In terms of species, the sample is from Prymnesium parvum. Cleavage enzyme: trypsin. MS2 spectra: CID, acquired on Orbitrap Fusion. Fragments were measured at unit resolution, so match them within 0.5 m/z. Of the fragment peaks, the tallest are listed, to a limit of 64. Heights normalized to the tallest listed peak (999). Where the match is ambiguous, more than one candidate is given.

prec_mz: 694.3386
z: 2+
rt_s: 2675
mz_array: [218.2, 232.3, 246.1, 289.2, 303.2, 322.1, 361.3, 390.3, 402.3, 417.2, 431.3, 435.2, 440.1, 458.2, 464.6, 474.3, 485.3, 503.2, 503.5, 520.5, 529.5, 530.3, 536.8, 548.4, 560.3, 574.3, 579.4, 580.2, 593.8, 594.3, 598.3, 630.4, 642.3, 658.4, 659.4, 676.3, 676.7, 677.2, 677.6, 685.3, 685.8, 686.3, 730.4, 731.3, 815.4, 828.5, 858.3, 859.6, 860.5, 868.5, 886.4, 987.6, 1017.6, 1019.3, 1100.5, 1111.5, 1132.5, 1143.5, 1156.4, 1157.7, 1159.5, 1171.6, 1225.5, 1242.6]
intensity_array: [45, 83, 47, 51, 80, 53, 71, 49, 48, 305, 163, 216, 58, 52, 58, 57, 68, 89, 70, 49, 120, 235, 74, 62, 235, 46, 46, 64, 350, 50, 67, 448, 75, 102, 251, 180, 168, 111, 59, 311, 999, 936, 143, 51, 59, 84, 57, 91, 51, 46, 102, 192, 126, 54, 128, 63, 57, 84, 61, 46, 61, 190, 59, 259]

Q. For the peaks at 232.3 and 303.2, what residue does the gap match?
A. The distance between the peaks is 70.9, which fits the residue mass of alanine (A), 71.0.

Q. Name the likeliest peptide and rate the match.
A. VEAASAEAVEQAGR (high)

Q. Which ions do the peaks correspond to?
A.
| m/z | ion |
|---|---|
| 232.3 | y_2 |
| 303.2 | y_3 |
| 431.3 | y_4 |
| 458.2 | b_5 |
| 529.5 | b_6 |
| 560.3 | y_5 |
| 580.2 | y_12^2 |
| 630.4 | a_7 |
| 642.3 | y_6-NH3 |
| 658.4 | b_7 |
| 659.4 | y_6 |
| 685.8 | precursor-H2O^2 |
| 686.3 | precursor-NH3^2 |
| 730.4 | y_7 |
| 731.3 | y_7+i |
| 828.5 | b_9 |
| 859.6 | y_8 |
| 860.5 | y_8+i |
| 1017.6 | y_10 |

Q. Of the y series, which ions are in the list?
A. y2, y3, y4, y5, y6, y7, y8, y10 and y12.

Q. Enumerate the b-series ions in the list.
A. b5, b6, b7 and b9.

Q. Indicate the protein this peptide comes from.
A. Cilia- and flagella-associated protein 157 (AB1Y20_000492, A0AB34K4W3), residues 148 to 161.